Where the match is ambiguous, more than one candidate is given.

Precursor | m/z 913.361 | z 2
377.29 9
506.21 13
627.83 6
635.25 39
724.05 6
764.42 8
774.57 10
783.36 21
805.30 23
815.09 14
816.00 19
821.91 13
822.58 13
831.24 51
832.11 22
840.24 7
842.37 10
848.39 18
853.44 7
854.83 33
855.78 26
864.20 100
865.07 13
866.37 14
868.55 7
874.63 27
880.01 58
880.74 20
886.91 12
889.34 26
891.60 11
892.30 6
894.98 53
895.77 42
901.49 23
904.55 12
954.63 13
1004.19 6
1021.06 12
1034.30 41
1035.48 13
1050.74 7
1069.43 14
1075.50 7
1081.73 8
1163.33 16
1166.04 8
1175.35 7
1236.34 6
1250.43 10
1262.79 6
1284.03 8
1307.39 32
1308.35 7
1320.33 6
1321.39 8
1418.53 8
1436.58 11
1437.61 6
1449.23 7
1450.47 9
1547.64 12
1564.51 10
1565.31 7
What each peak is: 1034.30 is y9, 635.25 is y5, 1307.39 is y12, 805.30 is y7, 783.36 is y14²⁺, 1163.33 is y10, 1035.48 is y9 13C, 506.21 is y4, 904.55 is precursor-H2O²⁺, 1436.58 is y13, 1250.43 is y11, 1564.51 is b14, 1418.53 is y13-H2O, 1308.35 is y12 13C, 1565.31 is b14 13C, 1437.61 is y13 13C, 1320.33 is b12, 1004.19 is b9-NH3
Candidate peptides:
1. MEEEGSEDNGLEEDSR (0.99)
PTMs: none; Formula: C69H108N20O36S; Theoretical neutral mass: 1824.6956 Da; Share of listed intensity explained: 26%; Bonds covered: 10 of 15; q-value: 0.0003; Observed mass: 1824.707 Da

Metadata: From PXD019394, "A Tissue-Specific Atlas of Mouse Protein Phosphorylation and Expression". Sample origin: Mus musculus. Part of a tissue atlas of mouse protein expression and phosphorylation across nine tissues. These runs hold brain protein expression profiled by GeLC-MS, with 12 gel slices, and testis phosphoproteome profiled by SCX fractionation and IMAC enrichment, with 12 fractions each injected twice. Recorded for this sample: run type: fraction series; material: testis; extract: phosphopeptides, SCX-IMAC enrichment; fraction: 7. The enzyme used for digestion was trypsin. MS/MS on LTQ Orbitrap, fragmentation by CID. Fragment tolerance: 0.5 m/z.